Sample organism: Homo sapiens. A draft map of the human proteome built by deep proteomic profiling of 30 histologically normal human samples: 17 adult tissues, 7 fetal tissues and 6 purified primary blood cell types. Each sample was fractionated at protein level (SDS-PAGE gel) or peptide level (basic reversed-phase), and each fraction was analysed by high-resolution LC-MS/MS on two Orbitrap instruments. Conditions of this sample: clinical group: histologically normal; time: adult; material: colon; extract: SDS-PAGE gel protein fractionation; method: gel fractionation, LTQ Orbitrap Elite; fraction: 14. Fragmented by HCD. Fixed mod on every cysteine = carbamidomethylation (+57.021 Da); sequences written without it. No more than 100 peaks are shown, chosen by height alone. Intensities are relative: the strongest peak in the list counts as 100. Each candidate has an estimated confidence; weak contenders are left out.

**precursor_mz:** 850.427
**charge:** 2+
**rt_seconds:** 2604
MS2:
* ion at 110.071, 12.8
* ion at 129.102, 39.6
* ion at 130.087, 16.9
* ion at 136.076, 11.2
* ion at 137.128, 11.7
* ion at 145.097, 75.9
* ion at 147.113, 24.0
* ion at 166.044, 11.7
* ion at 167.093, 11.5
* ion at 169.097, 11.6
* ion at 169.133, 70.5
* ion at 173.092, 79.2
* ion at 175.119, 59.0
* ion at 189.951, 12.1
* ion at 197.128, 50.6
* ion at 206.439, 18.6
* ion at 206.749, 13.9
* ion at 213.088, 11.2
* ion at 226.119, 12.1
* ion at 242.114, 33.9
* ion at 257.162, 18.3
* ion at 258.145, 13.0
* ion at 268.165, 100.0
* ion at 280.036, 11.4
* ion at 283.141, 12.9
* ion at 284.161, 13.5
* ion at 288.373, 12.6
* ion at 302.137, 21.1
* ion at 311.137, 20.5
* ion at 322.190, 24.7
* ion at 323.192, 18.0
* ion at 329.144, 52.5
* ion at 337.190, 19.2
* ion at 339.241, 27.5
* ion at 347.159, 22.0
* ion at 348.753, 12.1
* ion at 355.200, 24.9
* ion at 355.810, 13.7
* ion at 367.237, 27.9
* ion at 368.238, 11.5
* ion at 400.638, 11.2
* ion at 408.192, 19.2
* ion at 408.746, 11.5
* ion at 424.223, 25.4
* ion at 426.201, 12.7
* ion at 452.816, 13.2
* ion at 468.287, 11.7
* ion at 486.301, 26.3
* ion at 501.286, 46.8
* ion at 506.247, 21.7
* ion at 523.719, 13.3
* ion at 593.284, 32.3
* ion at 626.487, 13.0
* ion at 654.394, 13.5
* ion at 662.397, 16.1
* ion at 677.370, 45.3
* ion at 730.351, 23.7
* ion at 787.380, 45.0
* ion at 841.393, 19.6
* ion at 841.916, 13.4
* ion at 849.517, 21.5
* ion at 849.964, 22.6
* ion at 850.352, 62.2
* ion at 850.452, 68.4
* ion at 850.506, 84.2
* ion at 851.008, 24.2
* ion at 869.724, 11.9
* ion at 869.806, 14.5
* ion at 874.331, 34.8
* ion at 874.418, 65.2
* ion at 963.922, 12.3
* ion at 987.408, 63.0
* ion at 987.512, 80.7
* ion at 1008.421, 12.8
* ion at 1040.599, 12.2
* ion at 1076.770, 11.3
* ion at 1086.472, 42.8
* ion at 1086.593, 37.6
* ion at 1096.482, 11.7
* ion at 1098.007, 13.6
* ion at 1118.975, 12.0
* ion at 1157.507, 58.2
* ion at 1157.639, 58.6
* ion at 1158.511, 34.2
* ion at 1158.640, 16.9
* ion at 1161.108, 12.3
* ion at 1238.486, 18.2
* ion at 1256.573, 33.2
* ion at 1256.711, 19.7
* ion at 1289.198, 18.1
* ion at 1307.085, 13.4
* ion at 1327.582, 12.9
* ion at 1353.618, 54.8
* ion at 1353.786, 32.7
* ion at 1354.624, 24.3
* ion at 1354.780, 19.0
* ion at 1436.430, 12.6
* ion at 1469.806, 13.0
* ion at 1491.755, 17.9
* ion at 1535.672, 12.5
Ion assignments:
147.113  y1
506.247  y4
173.092  b2
347.159  b4
129.102  y1-H2O
130.087  y1-NH3
257.162  y2-H2O
258.145  y2-NH3
242.114  b3-H2O
329.144  b4-H2O
426.201  b5-H2O
145.097  a2
841.916  precursor-NH3^2
110.071  immonium H
Proposed sequence: TASSPVAVLSGHSCAQK (fairly confident, 90%)
PTMs: only the fixed ones
Elemental formula: C70H118N22O25S
Monoisotopic mass: 1698.8359 Da
Intensity explained: 16%
Protein's organism: Homo sapiens
Neutral mass: 1698.839 Da
Order taken from the database: T1-A2, P5-S13, C14-Q16